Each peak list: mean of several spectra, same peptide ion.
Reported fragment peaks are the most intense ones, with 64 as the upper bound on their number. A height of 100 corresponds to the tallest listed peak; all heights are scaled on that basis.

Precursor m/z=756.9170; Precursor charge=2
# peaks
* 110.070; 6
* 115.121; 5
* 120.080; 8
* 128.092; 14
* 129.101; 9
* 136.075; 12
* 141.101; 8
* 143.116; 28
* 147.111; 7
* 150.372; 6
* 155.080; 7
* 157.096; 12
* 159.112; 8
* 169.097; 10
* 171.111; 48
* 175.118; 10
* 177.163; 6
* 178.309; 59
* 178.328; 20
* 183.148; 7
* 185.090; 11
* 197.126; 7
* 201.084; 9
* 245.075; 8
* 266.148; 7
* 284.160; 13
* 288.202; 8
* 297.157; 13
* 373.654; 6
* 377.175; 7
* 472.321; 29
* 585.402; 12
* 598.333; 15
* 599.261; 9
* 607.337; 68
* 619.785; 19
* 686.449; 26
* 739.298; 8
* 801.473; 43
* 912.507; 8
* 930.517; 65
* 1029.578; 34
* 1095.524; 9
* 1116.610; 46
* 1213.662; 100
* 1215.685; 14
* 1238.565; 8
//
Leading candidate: VAEPSVEDTIAILR (prob. 0.99)
Mods: none; Calculated monoisotopic mass: 1511.8195 Da; Explained intensity: 67%; Taxon: Escherichia coli; Residues the ladder does not order: V1-A2, A11-I12
Marked peaks:
mz,ion
175.118,y1
288.202,y2
472.321,y4
585.402,y5
686.449,y6
801.473,y7
930.517,y8
1029.578,y9
1116.610,y10
1213.662,y11
607.337,y11++
171.111,b2
912.507,y8-H2O
598.333,y11-H2O++
143.116,a2
157.096,int(PS-CO)
185.090,int(PS)
201.084,int(AE)
245.075,int(ED)
266.148,int(PSV-H2O)
284.160,int(PSV)

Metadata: Sample: Escherichia coli. Fragmentation = HCD.